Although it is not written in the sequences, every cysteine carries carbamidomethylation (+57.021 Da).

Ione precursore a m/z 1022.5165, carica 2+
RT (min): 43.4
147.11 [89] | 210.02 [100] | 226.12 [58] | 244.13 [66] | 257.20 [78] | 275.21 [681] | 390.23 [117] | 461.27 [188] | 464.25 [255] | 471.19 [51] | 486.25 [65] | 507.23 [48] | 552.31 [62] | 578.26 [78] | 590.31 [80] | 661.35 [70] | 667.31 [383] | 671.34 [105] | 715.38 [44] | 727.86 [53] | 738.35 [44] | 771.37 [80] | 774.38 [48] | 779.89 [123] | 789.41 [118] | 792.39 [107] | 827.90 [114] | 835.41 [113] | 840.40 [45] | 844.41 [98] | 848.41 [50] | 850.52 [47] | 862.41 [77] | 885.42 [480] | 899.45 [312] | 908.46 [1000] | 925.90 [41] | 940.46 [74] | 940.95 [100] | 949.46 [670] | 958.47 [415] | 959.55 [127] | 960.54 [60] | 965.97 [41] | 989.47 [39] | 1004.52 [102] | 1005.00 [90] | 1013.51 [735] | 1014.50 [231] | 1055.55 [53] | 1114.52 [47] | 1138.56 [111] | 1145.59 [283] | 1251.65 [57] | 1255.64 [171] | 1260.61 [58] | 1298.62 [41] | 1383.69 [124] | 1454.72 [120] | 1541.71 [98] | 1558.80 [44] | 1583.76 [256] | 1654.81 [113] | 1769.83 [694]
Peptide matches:
#1 LDKENAIDRAEQAEADKK (50%)
#2 LDKENALDRAEQAEADKK (50%)
The sequence fits with Ile and with Leu.
Precursor neutral mass: 2043.018 Da
Peak labels for the leading candidate:
- y1 +K, 147.11
- y2 +K, 275.21
- y3 +D, 390.23
- y4 +A, 461.27
- y5 +E, 590.31
- y6 +A, 661.35
- y7 +Q, 789.41
- y10 +RAE, 1145.59
- y11 +D, 1260.61
- y14 +NAI, 1558.80
- y14^2, 779.89
- y15^2 +E, 844.41
- y16^2 +K, 908.46
- y17^2 +D, 965.97
- b4, 486.25
- b6 +NA, 671.34
- b8 +ID, 899.45
- b9 +R, 1055.55
- b11 +AE, 1255.64
- b12 +Q, 1383.69
- b13 +A, 1454.72
- b13^2, 727.86
- b14 +E, 1583.76
- b14^2, 792.39
- b15 +A, 1654.81
- b15^2, 827.90
- b16 +D, 1769.83
- b16^2, 885.42
- b17^2 +K, 949.46
- y2-H2O, 257.20
- y14-NH3^2, 771.37
- y15-H2O^2, 835.41
- b17-H2O^2, 940.46
- b17-NH3^2, 940.95
- p-H2O^2, 1013.51
- DK internal, 244.13

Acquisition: The sample originates from Homo sapiens. Recorded for this sample: material: lung tissue; clinical group: adjacent non-malignant lung tissue; method: nanoLC-MS/MS, Q Exactive Plus, data-dependent, label-free. The proteins underwent trypsin digestion. The method of fragmentation was HCD.